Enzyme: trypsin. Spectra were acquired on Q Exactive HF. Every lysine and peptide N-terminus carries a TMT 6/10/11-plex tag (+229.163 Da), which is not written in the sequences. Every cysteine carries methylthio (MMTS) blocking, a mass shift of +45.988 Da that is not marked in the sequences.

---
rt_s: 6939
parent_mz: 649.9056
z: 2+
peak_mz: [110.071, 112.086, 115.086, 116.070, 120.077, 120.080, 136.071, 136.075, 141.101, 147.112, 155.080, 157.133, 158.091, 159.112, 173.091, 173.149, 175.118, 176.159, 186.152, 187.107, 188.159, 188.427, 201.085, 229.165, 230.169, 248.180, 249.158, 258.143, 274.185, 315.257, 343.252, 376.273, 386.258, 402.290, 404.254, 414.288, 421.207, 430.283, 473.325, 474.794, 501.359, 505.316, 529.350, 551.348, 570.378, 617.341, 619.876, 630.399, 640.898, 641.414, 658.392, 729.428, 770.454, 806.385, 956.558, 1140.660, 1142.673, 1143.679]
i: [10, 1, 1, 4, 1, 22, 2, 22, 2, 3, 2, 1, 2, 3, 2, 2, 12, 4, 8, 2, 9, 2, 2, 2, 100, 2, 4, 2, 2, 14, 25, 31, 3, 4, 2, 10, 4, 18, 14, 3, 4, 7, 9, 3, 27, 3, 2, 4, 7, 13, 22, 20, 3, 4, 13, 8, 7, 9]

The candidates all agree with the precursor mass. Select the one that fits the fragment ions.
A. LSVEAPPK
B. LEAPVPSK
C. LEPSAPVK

(A)
Compare the matched b and y ions: 11 for A, 3 for B and 3 for C.

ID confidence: 0.99
What each peak is: 159.11 = int(SV-CO), 173.09 = int(EA-CO), 187.11 = int(SV), 201.09 = int(EA), 230.17 = intact tag, 315.26 = a1, 343.25 = b1, 376.27 = y1, 402.29 = a2, 430.28 = b2, 473.33 = y2, 501.36 = a3, 529.35 = b3, 570.38 = y3, 630.40 = a4, 640.90 = precursor-H2O^2+, 641.41 = y4, 658.39 = b4, 729.43 = b5, 770.45 = y5, 956.56 = y7